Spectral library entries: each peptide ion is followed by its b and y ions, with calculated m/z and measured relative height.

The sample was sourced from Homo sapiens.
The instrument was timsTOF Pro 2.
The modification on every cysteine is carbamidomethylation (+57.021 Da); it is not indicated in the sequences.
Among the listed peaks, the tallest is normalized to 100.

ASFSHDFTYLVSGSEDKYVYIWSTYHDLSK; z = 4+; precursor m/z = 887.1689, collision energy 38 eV
447.193 82 b8 2+
462.256 48 y4
475.733 36 y8 2+
528.725 30 b9 2+
568.772 100 y9 2+
585.267 47 b10 2+
599.315 30 y5
634.801 62 b11 2+
645.263 51 b6
678.317 29 b12 2+
750.344 43 b14 2+
756.380 28 y12 2+
762.378 59 y6
792.331 39 b7
863.426 11 y7
893.379 30 b8
950.458 84 y8
959.473 88 y15 2+
1023.994 47 y16 2+
1056.442 42 b9
1067.492 12 b19 2+
1067.510 36 y17 2+
1096.021 22 y18 2+
1136.537 12 y9
1139.537 59 y19 2+
1149.023 71 b20 2+
1169.526 26 b10
1189.071 52 y20 2+
1205.566 12 b21 2+
1245.613 39 y21 2+
1268.595 77 b11
1298.605 30 b22 2+
1412.648 11 b13
1412.684 43 y11

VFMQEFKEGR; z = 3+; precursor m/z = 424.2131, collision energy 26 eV
232.140 89 y2
361.183 62 y3
489.278 100 y4
506.243 10 b4
586.282 34 y9 2+
636.346 40 y5
765.389 60 y6
893.448 49 y7

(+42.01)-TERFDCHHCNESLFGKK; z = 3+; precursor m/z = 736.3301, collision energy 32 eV
541.769 100 y9 2+
563.230 67 b8 2+
610.298 41 y10 2+
643.245 88 b9 2+
679.414 53 y6
691.305 75 b5
758.843 15 y12 2+
808.304 13 b12 2+
808.456 17 y7
851.335 47 b6
864.846 35 b13 2+
922.499 91 y8
966.891 17 b15 2+
988.394 45 b7
1030.939 45 b16 2+
1032.462 65 y16 2+
1082.530 13 y9
1125.453 49 b8
1219.589 36 y10

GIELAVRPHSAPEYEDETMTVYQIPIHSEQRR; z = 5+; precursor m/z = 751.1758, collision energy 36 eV
300.155 58 b3
413.239 13 b4
459.279 69 y3
484.277 19 b5
511.778 84 y8 2+
530.799 29 b10 2+
566.317 77 b11 2+
568.320 100 y9 2+
632.349 53 y10 2+
679.365 29 b13 2+
713.881 96 y11 2+
739.446 10 b7
760.896 65 b14 2+
763.415 44 y12 2+
813.939 20 y13 2+
825.418 35 b15 2+
879.459 44 y14 2+
882.931 54 b16 2+
929.983 38 y15 2+
947.453 23 b17 2+
973.558 12 b9
997.976 19 b18 2+
1022.549 49 y8
1052.018 56 y17 2+
1060.590 10 b10
1131.627 35 b11
1357.722 9 b13

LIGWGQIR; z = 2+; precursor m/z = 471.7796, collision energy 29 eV
227.175 6 b2
288.203 2 y2
416.262 2 y3
473.283 41 y4
659.362 18 y5
716.384 100 y6
829.468 15 y7

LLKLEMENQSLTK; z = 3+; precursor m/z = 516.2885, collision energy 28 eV
361.245 45 y3
448.277 76 y4
660.845 79 y11 2+
690.378 41 y6
728.438 100 b6
1192.588 47 y10